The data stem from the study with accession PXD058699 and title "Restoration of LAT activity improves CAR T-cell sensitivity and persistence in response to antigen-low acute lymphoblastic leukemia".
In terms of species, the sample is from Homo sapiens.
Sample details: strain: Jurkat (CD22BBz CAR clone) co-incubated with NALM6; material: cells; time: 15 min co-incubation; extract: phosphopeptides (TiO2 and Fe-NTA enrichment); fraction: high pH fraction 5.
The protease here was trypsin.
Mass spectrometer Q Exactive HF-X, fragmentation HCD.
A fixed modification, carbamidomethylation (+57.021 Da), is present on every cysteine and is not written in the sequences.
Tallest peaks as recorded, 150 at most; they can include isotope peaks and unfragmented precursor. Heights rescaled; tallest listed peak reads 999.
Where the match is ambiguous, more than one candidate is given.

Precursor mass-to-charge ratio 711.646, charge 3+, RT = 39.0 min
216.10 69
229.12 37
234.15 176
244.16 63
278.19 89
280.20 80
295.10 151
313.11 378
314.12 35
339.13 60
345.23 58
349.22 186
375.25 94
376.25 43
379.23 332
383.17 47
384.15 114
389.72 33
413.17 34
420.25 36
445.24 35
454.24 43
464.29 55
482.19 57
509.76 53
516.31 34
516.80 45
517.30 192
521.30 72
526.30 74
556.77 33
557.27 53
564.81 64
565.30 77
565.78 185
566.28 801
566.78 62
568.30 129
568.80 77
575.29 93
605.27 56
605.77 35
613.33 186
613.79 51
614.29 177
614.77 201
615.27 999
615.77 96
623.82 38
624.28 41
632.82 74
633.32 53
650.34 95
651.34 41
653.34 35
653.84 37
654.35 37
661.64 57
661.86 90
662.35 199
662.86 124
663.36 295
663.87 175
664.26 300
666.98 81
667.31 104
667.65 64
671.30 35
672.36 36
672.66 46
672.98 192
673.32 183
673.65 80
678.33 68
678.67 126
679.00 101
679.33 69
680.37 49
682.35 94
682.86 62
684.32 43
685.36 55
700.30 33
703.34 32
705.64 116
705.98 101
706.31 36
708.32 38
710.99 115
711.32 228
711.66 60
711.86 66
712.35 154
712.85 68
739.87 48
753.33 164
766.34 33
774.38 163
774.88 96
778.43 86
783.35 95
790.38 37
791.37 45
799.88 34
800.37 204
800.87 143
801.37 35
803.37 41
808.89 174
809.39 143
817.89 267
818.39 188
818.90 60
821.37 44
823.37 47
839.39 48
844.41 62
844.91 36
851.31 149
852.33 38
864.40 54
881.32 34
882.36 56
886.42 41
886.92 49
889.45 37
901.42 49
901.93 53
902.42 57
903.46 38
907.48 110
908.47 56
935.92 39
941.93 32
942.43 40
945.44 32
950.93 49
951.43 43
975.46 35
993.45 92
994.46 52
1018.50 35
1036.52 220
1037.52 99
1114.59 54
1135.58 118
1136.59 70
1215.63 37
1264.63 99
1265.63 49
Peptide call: QSNASS(+79.97)DVEVEEKETSVSK (0.95)
Share of listed intensity explained: 26%
Bond coverage: 13 of 18
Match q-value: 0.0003
Taxon: Homo sapiens
Measured neutral mass: 2131.916 Da
Order taken from the database: Q1-S2, N3-S5, S16-V17, S18-K19
Labelled peaks: 216.10 (b2), 234.15 (y2), 313.11 (b3-NH3), 314.12 (b3-NH3 isotope), 383.17 (b4-H2O), 384.15 (b4-NH3), 389.72 (y7++), 420.25 (y4), 445.24 (y8-H2O++), 454.24 (y8++), 509.76 (y9-H2O++), 521.30 (y5), 568.30 (y10++), 568.80 (y10++ isotope), 623.82 (y11-H2O++), 632.82 (y11++), 633.32 (y11++ isotope), 650.34 (y6), 651.34 (y6 isotope), 682.35 (y12++), 682.86 (y12++ isotope), 705.64 (precursor-H2O+++), 705.98 (precursor-H2O+++ isotope), 706.31 (precursor-H2O+++ 2nd isotope), 739.87 (y13++), 774.38 (y14-H3PO4++), 774.88 (y14-H3PO4++ isotope), 778.43 (y7), 817.89 (y15-H3PO4++), 818.39 (y15-H3PO4++ isotope), 818.90 (y15-H3PO4++ 2nd isotope), 823.37 (y14++), 907.48 (y8), 1018.50 (y9-H2O), 1036.52 (y9), 1037.52 (y9 isotope), 1135.58 (y10), 1136.59 (y10 isotope), 1264.63 (y11), 1265.63 (y11 isotope)